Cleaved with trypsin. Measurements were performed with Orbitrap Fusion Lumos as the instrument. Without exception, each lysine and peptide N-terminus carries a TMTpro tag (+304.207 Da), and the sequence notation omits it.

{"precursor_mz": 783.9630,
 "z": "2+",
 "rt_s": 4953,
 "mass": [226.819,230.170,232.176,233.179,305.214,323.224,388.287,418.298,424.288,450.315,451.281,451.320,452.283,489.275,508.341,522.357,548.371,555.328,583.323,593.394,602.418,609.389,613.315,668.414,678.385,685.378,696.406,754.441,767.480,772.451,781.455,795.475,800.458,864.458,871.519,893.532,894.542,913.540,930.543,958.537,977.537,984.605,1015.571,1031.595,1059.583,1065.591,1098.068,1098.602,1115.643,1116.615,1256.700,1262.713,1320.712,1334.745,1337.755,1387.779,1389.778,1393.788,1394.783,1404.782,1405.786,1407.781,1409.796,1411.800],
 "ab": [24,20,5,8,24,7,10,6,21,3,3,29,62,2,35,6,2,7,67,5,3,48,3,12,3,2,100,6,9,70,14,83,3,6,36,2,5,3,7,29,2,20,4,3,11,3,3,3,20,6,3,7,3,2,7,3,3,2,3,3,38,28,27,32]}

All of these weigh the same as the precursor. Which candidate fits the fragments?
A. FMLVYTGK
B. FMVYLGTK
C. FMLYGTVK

Candidate A, FMLVYTGK. Matches (b and y ions) = 14 for A, 9 for B and 8 for C.

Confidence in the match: near certain
Peak annotations: y1+ (451.320); y2+ (508.341); y3+ (609.389); y4+ (772.451); y5+ (871.519); y6+ (984.605); y7+ (1115.643); b1+ (452.283); b2+ (583.323); b3+ (696.406); b4+ (795.475); b5+ (958.537); b6+ (1059.583); b7+ (1116.615); y4-H2O+ (754.441); b7-H2O+ (1098.602); a1+ (424.288); a2+ (555.328); a3+ (668.414); a4+ (767.480); a5+ (930.543); intact tag (305.214)
Probable second peptide in the scan: M(+15.99)NIGQILETHLGMAAK [z=3] - y2+ (522.357); y3+ (593.394); y5+ (781.455); b5+ (864.458); y6+ (894.542); b6+ (977.537); y7+ (1031.595); b9+ (1320.712)